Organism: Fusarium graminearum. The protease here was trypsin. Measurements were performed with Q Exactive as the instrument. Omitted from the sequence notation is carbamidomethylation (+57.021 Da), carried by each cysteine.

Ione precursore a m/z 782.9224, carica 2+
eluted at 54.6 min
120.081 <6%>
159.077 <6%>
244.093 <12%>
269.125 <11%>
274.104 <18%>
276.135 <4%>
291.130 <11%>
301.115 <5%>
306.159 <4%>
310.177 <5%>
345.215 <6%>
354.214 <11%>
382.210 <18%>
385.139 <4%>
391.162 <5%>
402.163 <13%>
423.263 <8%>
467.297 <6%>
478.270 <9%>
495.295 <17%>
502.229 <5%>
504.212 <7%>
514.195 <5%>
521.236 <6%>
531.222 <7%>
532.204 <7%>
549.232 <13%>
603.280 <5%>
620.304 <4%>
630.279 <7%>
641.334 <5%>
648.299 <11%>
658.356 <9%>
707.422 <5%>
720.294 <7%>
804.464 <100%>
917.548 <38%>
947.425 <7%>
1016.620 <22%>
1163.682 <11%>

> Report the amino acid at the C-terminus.
Lysine, written K.

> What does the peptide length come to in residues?
The peptide is 14 residues long.

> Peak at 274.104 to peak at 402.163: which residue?
gap=128.059; residue=glutamine (Q); residue mass=128.059

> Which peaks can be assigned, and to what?
y2 +YK 310.177
y3 +L 423.263
y7 804.464
y8 +I 917.548
y9 +V 1016.620
y10 +F 1163.682
b2 +TG 159.077
b3 +D 274.104
b4 +Q 402.163
b5 +F 549.232
b6 +V 648.299
b4-NH3 385.139
b5-H2O 531.222
b5-NH3 532.204
a5 521.236
a6 620.304
internal DQ 244.093
internal PGN 269.125
internal QF 276.135
internal GDQ 301.115
internal IPGN 382.210
internal DQF 391.162
internal PGNIL 495.295
internal PGNILY 658.356
immonium F 120.081

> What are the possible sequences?
TGDQFVIPGNILYK
Certainty: 0.99
Other possibilities: none close

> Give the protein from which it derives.
Large ribosomal subunit protein bL27m (FUG_LOCUS237178, A0A4E9E7Y5, Gibberella zeae), residues 68 to 81; it is shared, with other genes numbering 1.